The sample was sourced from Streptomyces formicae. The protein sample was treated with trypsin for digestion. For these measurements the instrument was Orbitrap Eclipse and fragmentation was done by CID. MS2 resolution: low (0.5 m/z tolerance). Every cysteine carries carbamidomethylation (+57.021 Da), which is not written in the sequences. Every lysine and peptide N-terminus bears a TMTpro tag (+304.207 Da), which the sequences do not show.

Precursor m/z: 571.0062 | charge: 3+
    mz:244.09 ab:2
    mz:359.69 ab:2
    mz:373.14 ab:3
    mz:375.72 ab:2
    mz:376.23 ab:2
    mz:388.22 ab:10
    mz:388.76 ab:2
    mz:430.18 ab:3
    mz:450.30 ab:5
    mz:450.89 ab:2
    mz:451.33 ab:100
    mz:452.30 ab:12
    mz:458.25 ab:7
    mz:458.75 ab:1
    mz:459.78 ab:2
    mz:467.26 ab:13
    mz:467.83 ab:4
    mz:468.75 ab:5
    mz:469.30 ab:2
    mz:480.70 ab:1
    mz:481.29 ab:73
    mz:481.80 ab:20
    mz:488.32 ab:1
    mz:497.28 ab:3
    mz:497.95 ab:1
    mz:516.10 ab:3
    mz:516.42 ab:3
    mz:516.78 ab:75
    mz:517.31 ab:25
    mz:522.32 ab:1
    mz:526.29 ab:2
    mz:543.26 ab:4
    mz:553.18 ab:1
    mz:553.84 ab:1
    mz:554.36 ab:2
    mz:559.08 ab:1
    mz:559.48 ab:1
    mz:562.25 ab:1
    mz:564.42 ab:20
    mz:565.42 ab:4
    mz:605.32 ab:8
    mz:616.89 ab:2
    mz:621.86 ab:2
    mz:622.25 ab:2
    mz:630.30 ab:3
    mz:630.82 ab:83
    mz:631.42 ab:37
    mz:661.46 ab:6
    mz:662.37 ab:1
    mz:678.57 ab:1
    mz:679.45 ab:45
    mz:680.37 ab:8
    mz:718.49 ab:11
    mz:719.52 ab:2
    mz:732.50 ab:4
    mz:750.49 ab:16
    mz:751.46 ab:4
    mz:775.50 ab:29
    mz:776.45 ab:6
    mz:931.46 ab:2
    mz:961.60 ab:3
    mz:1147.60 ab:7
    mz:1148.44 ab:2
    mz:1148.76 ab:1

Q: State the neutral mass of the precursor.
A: (m/z − 1.00728) × 3 = 1709.997 Da.

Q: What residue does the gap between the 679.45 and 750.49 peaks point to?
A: A difference of 71.04 is observed; it matches alanine (A), residue mass 71.04.

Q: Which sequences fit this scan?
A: ATQLGWADLK
Confidence: secure, 99%
Other contenders: n/a

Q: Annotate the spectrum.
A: {"b1": 376.23, "b5^2+": 388.22, "y1": 451.33, "y1 M+1": 452.30, "y5-18^2+": 459.78, "y5^2+": 468.75, "b6^2+": 481.29, "y6^2+": 497.28, "b7^2+": 516.78, "y2": 564.42, "b3": 605.32, "b9-18^2+": 621.86, "b9^2+": 630.82, "y3-18": 661.46, "y3-18 M+1": 662.37, "y3": 679.45, "y3 M+1": 680.37, "b4": 718.49, "b4 M+1": 719.52, "y4-18": 732.50, "y4": 750.49, "y4 M+1": 751.46, "b5": 775.50, "b5 M+1": 776.45, "b6": 961.60, "b8": 1147.60, "b8 M+1": 1148.44}

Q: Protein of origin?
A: Aminopeptidase (KY5_1803c, A0A291Q4Z8), residues 336 to 345.

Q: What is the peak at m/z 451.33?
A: The ion y1 gives the peak at m/z 451.33; it corresponds to the last residue (K), charge 1+.